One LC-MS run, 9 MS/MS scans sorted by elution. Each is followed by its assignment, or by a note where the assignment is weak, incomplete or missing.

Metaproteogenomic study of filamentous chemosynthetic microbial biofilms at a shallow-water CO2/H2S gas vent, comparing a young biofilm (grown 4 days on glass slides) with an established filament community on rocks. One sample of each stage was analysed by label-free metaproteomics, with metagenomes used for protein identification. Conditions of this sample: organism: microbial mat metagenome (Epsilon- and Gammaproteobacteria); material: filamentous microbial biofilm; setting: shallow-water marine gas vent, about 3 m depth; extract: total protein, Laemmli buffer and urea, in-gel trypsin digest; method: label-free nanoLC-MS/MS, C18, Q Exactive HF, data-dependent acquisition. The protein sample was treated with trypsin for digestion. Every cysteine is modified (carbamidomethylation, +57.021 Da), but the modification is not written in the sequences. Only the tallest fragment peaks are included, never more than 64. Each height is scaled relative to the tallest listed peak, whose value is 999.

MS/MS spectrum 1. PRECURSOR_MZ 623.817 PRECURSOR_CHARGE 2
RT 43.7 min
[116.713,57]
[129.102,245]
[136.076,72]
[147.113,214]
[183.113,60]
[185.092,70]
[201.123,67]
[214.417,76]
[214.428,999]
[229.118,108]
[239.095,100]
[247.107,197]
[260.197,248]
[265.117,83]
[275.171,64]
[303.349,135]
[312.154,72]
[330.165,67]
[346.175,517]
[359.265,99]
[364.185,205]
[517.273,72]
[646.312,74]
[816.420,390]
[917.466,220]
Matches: no confident match

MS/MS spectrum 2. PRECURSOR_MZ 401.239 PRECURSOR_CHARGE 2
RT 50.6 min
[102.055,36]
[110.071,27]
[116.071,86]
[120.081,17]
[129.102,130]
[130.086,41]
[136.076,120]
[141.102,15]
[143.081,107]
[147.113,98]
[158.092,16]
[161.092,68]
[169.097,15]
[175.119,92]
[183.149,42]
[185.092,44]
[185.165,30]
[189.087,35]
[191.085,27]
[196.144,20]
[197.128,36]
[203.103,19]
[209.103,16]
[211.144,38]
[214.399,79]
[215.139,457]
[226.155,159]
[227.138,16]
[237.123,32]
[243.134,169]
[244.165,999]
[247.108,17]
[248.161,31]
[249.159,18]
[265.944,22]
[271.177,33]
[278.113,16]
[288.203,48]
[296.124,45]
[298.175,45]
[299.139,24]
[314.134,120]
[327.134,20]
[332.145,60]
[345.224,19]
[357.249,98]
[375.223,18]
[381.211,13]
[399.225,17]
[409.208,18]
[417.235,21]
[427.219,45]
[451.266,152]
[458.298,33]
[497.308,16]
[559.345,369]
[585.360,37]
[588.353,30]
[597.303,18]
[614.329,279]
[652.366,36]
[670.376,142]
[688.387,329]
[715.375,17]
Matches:
1. IETTLPK	0.95
Molecular formula: C36H64N8O12
Bond coverage: 6 of 6
Fragment matches: Imm-E 102.06, y1-18 129.10, y1-17 130.09, y1 147.11, LP-28 internal 183.15, TT-18 internal 185.09, TT internal 203.10, LP internal 211.14, a2 215.14, y2-18 226.16, y2-17 227.14, b2 243.13, y2 244.17, ETT-18 internal 314.13, ETT internal 332.15, y3 357.25, b4-18 427.22, y4 458.30, y5 559.35, y6-18 670.38, y6 688.39

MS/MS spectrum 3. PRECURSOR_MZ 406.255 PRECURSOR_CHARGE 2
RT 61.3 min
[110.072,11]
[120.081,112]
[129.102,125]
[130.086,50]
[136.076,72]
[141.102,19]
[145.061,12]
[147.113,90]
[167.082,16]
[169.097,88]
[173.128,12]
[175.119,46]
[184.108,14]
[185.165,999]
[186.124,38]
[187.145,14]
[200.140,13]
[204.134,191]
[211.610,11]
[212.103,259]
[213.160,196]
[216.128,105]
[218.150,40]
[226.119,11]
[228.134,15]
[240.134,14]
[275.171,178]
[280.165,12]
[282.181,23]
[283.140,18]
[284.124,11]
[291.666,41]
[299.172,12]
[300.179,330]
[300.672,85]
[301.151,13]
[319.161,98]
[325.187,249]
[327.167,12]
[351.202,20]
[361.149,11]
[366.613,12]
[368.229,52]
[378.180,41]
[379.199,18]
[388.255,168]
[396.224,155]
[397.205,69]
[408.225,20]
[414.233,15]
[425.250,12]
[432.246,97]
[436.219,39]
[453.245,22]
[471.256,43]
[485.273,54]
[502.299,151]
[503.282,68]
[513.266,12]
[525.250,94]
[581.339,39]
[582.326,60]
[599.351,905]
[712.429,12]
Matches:
1. VLPNLAGK	0.98
Molecular formula: C37H66N10O10
Bond coverage: 7 of 7
Fragment matches: y1-18 129.10, y1-17 130.09, y1 147.11, PN-28 internal 184.11, a2 185.17, y2-18 186.12, NL-28 internal 200.14, y2 204.13, PN internal 212.10, b2 213.16, NL internal 228.13, y3 275.17, y6-17^2 291.67, NLA internal 299.17, y6^2 300.18, LPN internal 325.19, y4 388.26, PNLA internal 396.22, PNLAG internal 453.25, y5-17 485.27, y5 502.30, y6-17 582.33, y6 599.35, y7 712.43

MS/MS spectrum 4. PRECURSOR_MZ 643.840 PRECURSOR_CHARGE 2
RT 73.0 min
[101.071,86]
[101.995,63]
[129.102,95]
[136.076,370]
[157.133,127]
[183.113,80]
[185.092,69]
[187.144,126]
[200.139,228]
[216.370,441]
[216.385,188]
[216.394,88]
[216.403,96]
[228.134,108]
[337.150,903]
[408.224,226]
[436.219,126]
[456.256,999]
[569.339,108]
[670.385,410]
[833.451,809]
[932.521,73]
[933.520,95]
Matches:
1. EPQVYTLPPSR	0.98
Molecular formula: C58H91N15O18
Bond coverage: 5 of 10
Fragment matches: Imm-Q 101.07, Imm-Y 136.08, PS internal 185.09, QV-28 internal 200.14, QV internal 228.13, b3-18 337.15, y7-18^2 408.22, b4-18 436.22, y4 456.26, y5 569.34, y6 670.39, y7 833.45, y8 932.52

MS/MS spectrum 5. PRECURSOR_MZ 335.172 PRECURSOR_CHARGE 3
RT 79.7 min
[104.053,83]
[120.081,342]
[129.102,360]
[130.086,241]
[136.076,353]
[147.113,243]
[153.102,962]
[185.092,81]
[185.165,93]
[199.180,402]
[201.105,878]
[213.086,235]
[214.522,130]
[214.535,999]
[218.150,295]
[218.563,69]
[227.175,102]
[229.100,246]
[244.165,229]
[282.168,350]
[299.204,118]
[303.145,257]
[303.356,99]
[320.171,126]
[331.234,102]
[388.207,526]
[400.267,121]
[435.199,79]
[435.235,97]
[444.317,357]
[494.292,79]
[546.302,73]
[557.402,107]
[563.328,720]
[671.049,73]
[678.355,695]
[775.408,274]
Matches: no confident match

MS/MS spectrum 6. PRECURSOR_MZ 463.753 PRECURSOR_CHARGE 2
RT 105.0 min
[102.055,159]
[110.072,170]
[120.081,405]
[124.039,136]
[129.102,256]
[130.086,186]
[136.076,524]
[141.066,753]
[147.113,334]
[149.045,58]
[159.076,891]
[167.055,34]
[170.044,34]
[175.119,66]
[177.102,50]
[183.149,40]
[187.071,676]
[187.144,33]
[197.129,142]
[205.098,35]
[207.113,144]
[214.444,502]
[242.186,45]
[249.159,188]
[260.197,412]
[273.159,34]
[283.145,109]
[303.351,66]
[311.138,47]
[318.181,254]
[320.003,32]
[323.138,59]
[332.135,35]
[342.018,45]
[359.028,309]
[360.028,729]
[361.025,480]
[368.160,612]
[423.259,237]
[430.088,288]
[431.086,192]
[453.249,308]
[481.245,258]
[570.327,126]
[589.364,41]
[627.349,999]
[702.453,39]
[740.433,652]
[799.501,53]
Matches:
1. GELGFYIK	0.98
Molecular formula: C45H67N9O12
Bond coverage: 6 of 7
Fragment matches: Imm-E 102.06, Imm-F 120.08, y1-18 129.10, y1-17 130.09, Imm-Y 136.08, y1 147.11, a2 159.08, GF-28 internal 177.10, b2 187.07, GF internal 205.10, y2-18 242.19, y2 260.20, FY-28 internal 283.15, FY internal 311.14, LGF internal 318.18, GFY internal 368.16, y3 423.26, LGFY internal 481.25, y4 570.33, y5 627.35, y6 740.43

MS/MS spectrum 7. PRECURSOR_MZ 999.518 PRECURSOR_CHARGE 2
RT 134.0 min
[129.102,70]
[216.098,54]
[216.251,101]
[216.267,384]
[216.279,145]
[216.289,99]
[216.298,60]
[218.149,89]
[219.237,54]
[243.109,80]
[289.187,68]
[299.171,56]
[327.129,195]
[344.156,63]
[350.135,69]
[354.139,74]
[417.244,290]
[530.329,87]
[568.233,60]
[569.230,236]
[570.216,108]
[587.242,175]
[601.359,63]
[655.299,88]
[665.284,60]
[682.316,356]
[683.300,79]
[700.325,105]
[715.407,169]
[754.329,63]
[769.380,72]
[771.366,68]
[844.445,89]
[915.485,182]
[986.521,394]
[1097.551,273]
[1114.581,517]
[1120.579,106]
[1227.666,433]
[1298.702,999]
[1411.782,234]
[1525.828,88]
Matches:
1. ESQQNIAIQAAENAIQAAK	0.99
Molecular formula: C83H140N26O31
Bond coverage: 14 of 18
Fragment matches: y1-18 129.10, SQ internal 216.10, y2 218.15, QN internal 243.11, y3 289.19, NIA internal 299.17, b3-18 327.13, SQQ internal 344.16, y4 417.24, y5 530.33, b5-18 569.23, b5-17 570.22, b5 587.24, y6 601.36, b6-18 682.32, b6-17 683.30, b6 700.33, y7 715.41, b7-17 754.33, b7 771.37, y8 844.45, y9 915.49, y10 986.52, y11-17 1097.55, y11 1114.58, y12 1227.67, y13 1298.70, y14 1411.78, y15 1525.83

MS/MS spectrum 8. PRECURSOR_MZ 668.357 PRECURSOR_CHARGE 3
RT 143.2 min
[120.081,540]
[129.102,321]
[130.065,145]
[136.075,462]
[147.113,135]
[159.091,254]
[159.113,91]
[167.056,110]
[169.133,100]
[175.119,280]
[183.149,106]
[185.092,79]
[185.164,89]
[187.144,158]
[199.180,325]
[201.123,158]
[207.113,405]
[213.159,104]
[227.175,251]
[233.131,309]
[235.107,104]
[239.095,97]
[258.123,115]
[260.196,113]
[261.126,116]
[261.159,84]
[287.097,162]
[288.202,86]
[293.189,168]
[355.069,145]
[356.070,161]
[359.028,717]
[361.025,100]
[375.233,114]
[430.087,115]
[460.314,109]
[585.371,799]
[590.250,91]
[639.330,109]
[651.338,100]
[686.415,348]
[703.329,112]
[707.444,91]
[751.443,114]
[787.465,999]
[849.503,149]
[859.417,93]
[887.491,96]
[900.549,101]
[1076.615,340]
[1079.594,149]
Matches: unknown

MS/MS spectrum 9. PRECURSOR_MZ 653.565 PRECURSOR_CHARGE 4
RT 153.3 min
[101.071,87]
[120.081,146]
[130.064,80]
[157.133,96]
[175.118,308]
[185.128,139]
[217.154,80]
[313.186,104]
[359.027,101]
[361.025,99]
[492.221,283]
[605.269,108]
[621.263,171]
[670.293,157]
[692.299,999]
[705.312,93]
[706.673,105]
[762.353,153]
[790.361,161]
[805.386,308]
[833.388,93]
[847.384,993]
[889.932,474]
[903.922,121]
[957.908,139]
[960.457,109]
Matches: none found